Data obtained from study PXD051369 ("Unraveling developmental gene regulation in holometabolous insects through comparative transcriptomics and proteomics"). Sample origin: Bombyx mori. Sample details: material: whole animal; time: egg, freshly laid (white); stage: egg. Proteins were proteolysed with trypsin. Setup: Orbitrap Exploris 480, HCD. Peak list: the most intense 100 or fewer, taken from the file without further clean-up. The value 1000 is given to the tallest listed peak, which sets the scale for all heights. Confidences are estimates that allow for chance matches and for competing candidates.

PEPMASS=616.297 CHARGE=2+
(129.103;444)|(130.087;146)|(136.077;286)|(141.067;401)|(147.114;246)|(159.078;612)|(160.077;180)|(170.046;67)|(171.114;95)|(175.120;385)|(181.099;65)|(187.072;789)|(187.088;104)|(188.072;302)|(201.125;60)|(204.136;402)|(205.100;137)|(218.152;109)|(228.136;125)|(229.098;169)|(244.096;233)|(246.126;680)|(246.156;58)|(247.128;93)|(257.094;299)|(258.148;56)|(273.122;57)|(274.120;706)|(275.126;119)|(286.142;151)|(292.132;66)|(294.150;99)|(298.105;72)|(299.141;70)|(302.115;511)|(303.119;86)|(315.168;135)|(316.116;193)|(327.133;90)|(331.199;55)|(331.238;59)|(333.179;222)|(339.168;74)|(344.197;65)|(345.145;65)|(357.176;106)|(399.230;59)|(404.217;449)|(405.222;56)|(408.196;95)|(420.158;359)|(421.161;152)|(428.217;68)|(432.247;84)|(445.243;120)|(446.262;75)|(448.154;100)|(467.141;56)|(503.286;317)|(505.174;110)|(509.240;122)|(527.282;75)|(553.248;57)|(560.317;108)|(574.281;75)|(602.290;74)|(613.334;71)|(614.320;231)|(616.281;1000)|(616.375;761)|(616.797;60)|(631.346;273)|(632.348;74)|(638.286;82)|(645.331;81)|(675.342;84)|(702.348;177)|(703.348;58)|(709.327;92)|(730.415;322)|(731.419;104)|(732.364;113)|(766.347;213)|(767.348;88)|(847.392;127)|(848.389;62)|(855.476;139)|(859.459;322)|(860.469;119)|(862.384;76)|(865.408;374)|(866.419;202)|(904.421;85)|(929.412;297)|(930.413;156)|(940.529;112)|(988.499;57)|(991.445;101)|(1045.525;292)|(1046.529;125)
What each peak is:
147.114 y1 +K
204.136 y2 +G
333.179 y3 +E
404.217 y4 +A
503.286 y5 +V
631.346 y6 +Q
730.415 y7 +V
859.459 y8 +E
988.499 y9 +E
1045.525 y10 +G
187.072 b2 +GE
244.096 b3 +G
129.103 y1-H2O
130.087 y1-NH3
315.168 y3-H2O
613.334 y6-H2O
614.320 y6-NH3
159.078 a2
298.105 EGE-H2O internal
316.116 EGE internal
428.217 QVAE internal
405.222 y4 iso1
632.348 y6 iso1
731.419 y7 iso1
860.469 y8 iso1
1046.529 y10 iso1
Candidate: GEGEEVQVAEGK
Estimated confidence: 0.99
Modifications: none; Calculated monoisotopic mass: 1230.5728 Da; Bond coverage: 10 of 11; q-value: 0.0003; Residues the ladder does not order: G1-E2